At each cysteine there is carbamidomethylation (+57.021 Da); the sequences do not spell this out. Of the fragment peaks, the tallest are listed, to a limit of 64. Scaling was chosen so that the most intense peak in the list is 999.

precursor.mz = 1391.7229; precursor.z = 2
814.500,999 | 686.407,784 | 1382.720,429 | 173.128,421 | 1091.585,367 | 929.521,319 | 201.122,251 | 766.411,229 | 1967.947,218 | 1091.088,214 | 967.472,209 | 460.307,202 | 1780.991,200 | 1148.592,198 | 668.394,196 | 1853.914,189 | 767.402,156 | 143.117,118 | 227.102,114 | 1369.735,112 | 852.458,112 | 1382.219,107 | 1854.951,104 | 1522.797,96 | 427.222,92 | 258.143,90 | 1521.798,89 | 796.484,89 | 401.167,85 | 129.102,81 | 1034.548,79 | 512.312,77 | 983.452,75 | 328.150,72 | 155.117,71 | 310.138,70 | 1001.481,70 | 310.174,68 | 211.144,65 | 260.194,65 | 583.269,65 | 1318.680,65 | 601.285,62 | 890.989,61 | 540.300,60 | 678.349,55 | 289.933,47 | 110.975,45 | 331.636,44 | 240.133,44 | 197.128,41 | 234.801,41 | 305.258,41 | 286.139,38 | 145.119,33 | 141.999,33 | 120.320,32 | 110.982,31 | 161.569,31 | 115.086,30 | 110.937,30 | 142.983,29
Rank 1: TVGIDDLTGEPLIQREDDKPETVIK picked at isotope +1
Estimated probability: 0.90
PTMs: none | Chemical formula: C120H201N31O44 | Calculated mass: 2780.4444 Da | Matched intensity: 72% | Backbone bonds with an ion: 11 of 24 | Protein: GTP:AMP phosphotransferase AK3, mitochondrial (AK3, Q9UIJ7) | Stretches of unproven order: T1-V2, I4-D5, T8-E10, P11-D17, P20-E21, T22-V23, I24-K25
Marked peaks: 260.194 y2; 460.307 y4; 686.407 y6; 814.500 y7; 929.521 y8; 1780.991 y15; 890.989 y15++; 1034.548 y18++; 1091.088 y19++; 1148.592 y20++; 201.122 b2; 258.143 b3; 601.285 b6; 1001.481 b10; 1967.947 b18; 129.102 y1-H2O; 668.394 y6-H2O; 796.484 y7-H2O; 240.133 b3-H2O; 583.269 b6-H2O; 983.452 b10-H2O; 173.128 a2; 1382.219 precursor-H2O++; 1382.720 precursor-NH3++; 211.144 internal PL; 227.102 internal EP; 286.139 internal GID; 310.138 internal PET-H2O; 328.150 internal PET; 401.167 internal GIDD; 540.300 internal PETVI; 1091.585 y19++ 13C

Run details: The biological material was derived from Homo sapiens. Protease for the digest: trypsin. The fragments were produced by HCD.